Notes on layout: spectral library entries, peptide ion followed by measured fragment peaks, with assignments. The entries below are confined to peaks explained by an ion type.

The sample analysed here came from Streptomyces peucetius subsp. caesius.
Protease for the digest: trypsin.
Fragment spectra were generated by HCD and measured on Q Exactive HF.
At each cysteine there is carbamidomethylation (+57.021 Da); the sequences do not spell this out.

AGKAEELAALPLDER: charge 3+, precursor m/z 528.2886
120.081 55 b3-18^2
158.093 11 y1-17
175.119 84 y1
304.162 76 y2
306.159 17 y5-18^2
315.166 22 y5^2
532.272 18 y4
629.327 100 y5
699.365 17 b7
742.409 11 y6
770.403 21 b8
813.446 15 y7
841.438 21 b9
Probability correct: 99%

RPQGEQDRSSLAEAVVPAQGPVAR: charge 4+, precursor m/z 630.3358
175.119 17 y1
246.153 5 y2
254.159 4 b2
297.156 7 PAQ internal
398.226 27 y8^2
442.279 7 y4
499.299 22 y5
627.355 17 y6
627.814 4 b11^2
663.333 8 b12^2
698.399 20 y7
727.852 51 b13^2
754.870 6 b14-17^2
763.373 69 b14^2
795.448 100 y8
811.365 7 b7
812.907 50 b15^2
862.443 13 b16^2
894.513 7 y9
Probability correct: 99%

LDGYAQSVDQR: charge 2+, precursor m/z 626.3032
101.071 10 imm. Q
112.087 7 imm. R-17
136.076 72 imm. Y
175.119 31 y1
193.098 23 GY-28 internal
200.103 6 AQ internal
201.124 29 a2
216.099 12 QS internal
221.092 13 GY internal
229.118 35 b2
286.141 38 b3
303.178 100 y2
336.119 15 DGY internal
407.155 10 DGYA internal
418.203 13 y3
475.221 7 y8-17^2
517.274 7 y4
604.306 47 y5
714.355 9 y6-18
715.338 12 y6-17
732.365 37 y6
803.403 66 y7
1023.486 24 y9
1138.520 8 y10
Probability correct: 99%

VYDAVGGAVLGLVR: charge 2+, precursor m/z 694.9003
136.076 51 imm. Y
143.118 9 AV-28 internal
159.077 5 DA-28 internal
171.113 9 AV internal
175.120 26 y1
186.087 4 GGA internal
187.072 6 DA internal
213.161 4 VL internal
235.145 29 a2
245.129 11 b2-18
257.161 5 y2-17
263.140 11 b2
279.098 12 YD internal
286.140 10 DAV internal
350.136 21 YDA internal
378.166 38 b3
421.207 9 a4
444.294 10 y4
449.206 15 b4
557.376 10 y5
656.450 6 y6
784.501 17 y8
841.527 100 y9
940.590 33 y10
1011.624 10 y11
1126.666 20 y12
Probability correct: 99%